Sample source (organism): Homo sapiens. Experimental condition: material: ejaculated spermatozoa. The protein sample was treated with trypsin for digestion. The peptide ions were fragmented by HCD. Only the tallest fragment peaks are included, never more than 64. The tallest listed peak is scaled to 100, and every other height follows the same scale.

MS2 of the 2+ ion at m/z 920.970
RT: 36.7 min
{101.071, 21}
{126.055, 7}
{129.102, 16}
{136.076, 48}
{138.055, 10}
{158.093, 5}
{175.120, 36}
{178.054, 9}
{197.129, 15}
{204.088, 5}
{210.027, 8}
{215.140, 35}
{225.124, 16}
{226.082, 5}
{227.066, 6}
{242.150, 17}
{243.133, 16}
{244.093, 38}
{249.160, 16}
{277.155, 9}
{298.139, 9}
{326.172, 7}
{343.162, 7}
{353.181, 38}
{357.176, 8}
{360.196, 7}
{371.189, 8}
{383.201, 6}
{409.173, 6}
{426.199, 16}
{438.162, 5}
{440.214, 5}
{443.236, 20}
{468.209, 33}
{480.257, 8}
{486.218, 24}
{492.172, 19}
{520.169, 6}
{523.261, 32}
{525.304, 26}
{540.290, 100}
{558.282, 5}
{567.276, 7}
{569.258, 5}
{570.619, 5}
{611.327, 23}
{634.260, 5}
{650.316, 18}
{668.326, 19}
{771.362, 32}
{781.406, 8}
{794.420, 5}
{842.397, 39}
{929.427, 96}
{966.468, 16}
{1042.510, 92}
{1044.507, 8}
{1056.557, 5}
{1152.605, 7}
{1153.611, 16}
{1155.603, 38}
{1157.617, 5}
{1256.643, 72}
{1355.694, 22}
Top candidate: EIQDVTIISAC[+57.0215]APPGGGR
Probability correct: 0.90
Also possible: n/a
PTMs: carbamidomethylation on C11 | Theoretical neutral mass: 1839.9149 Da | Cleavages seen: 13 of 17 | Measured neutral mass: 1839.925 Da
Fragment ions: [(175.120, "y_1"), (443.236, "y_5"), (540.290, "y_6"), (611.327, "y_7"), (771.362, "y_8"), (842.397, "y_9"), (929.427, "y_10"), (1042.510, "y_11"), (1155.603, "y_12"), (1256.643, "y_13"), (1355.694, "y_14"), (243.133, "b_2"), (371.189, "b_3"), (486.218, "b_4"), (158.093, "y_1-NH3"), (523.261, "y_6-NH3"), (225.124, "b_2-H2O"), (353.181, "b_3-H2O"), (468.209, "b_4-H2O"), (567.276, "b_5-H2O"), (668.326, "b_6-H2O"), (781.406, "b_7-H2O"), (215.140, "a_2"), (242.150, "internal IQ"), (244.093, "internal QD"), (343.162, "internal QDV"), (357.176, "internal IQD"), (101.071, "immonium Q")]